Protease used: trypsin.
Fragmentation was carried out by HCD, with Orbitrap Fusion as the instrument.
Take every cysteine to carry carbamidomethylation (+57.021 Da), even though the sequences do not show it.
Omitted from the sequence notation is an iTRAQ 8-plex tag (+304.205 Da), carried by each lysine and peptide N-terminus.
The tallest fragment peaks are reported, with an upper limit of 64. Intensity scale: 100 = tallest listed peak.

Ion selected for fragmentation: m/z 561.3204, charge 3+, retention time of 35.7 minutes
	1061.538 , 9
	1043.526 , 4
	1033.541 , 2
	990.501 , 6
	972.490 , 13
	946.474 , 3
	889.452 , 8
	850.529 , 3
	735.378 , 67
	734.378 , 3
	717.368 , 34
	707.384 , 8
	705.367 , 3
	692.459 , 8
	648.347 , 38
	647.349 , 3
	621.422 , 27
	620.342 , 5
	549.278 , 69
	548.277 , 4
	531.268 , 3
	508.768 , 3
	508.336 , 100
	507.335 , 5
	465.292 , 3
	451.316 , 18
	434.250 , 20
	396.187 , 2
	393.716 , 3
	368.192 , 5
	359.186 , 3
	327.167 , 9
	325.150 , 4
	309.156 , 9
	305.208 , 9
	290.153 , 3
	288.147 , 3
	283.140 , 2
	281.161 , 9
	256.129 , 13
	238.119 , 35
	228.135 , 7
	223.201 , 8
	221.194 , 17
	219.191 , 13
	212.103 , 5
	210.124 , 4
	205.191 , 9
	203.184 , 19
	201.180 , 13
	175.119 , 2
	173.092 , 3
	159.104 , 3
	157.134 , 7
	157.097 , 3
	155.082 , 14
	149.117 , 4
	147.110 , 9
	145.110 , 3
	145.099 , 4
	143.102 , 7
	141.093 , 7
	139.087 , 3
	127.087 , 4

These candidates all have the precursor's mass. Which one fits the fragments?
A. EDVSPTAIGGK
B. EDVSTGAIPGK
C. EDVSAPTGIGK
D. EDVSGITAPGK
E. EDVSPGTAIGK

Answer: E
How many b and y ions does each candidate match? 7 for A, 6 for B, 8 for C, 6 for D and 12 for E.

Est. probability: 99%
Identified fragments: 127.087 [internal PG-CO], 155.082 [internal PG], 173.092 [internal TA], 238.119 [internal PGT-H2O], 256.129 [internal PGT], 327.167 [internal PGTA], 434.250 [b1], 451.316 [y1], 465.292 [y7-H2O++], 508.336 [y2], 531.268 [b2-H2O], 549.278 [b2], 621.422 [y3], 648.347 [b3], 692.459 [y4], 707.384 [a4], 717.368 [b4-H2O], 735.378 [b4], 850.529 [y6], 889.452 [b6], 972.490 [b7-H2O], 990.501 [b7], 1033.541 [a8], 1043.526 [b8-H2O], 1061.538 [b8]